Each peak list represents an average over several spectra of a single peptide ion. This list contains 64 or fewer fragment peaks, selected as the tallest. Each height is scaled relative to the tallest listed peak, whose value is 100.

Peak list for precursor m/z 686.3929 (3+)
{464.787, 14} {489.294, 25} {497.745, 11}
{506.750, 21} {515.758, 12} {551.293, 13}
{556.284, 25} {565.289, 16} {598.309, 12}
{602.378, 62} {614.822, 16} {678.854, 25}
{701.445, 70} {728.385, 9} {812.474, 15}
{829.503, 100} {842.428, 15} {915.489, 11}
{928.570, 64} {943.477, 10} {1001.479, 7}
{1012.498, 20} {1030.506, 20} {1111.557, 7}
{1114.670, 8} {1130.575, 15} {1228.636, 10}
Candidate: VKPEGSPFTSVVQVLSAALK (confident, 99%)
Theoretical neutral mass: 2056.1568 Da; Cleavages seen: 10 of 19; Residues the ladder does not order: V1-K2, P3-S6, P7-F8, S16-K20
Peak annotations:
{464.787, 14}[y9 2+] {489.294, 25}[y5] {497.745, 11}[n/a]
{506.750, 21}[b10-H2O 2+] {515.758, 12}[b10 2+] {551.293, 13}[n/a]
{556.284, 25}[b11-H2O 2+] {565.289, 16}[b11 2+] {598.309, 12}[b6]
{602.378, 62}[y6] {614.822, 16}[b12 2+] {678.854, 25}[b13 2+]
{701.445, 70}[y7] {728.385, 9}[b14 2+] {812.474, 15}[y8-NH3]
{829.503, 100}[y8] {842.428, 15}[b8] {915.489, 11}[y18 2+]
{928.570, 64}[y9] {943.477, 10}[b9] {1001.479, 7}[n/a]
{1012.498, 20}[b10-H2O] {1030.506, 20}[b10] {1111.557, 7}[b11-H2O]
{1114.670, 8}[y11] {1130.575, 15}[n/a] {1228.636, 10}[b12]

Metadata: organism=Zea mays. Fragmentation technique: CID.